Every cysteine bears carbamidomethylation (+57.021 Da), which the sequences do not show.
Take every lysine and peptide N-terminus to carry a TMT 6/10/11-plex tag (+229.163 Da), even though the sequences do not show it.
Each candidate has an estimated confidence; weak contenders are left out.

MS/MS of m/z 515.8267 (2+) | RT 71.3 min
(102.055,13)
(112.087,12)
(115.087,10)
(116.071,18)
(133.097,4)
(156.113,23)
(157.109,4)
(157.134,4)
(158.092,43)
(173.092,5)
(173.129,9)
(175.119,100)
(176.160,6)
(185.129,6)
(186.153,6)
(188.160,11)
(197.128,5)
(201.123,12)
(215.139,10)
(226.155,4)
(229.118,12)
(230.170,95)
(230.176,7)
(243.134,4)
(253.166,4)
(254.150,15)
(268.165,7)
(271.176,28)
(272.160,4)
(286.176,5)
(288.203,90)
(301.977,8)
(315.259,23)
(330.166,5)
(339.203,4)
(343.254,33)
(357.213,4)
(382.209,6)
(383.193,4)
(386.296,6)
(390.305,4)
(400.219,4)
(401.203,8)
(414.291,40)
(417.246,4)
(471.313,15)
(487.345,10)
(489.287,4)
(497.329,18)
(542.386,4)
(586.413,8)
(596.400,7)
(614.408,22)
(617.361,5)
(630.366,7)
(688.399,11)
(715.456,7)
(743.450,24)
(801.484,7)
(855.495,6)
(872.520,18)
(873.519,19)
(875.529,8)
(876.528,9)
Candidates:
* LATVELR | 90%
PTMs: only the fixed ones
Molecular formula: C43[13C]4H84N11[15N]O13
Measured neutral mass: 1029.639 Da
Explained peaks: E immonium at 102.055, R-NH3 immonium at 112.087, y1-H2O at 157.109, y1-NH3 at 158.092, internal AT at 173.092, internal TV-CO at 173.129, y1 at 175.119, internal TV at 201.123, internal EL-CO at 215.139, internal VE at 229.118, tag ion at 230.170, internal EL at 243.134, internal ATV-H2O at 254.150, y2-NH3 at 271.176, internal ATV at 272.160, y2 at 288.203, a1 at 315.259, internal TVE at 330.166, b1 at 343.254, a2 at 386.296, y3-NH3 at 400.219, internal ATVE at 401.203, b2 at 414.291, y3 at 417.246, a3 at 487.345, b3-H2O at 497.329, a4 at 586.413, b4-H2O at 596.400, b4 at 614.408, y5 at 617.361, y6 at 688.399, a5 at 715.456, b5 at 743.450

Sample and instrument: Species sampled: Drosophila melanogaster. The proteins were cleaved with trypsin. Fragmented using HCD.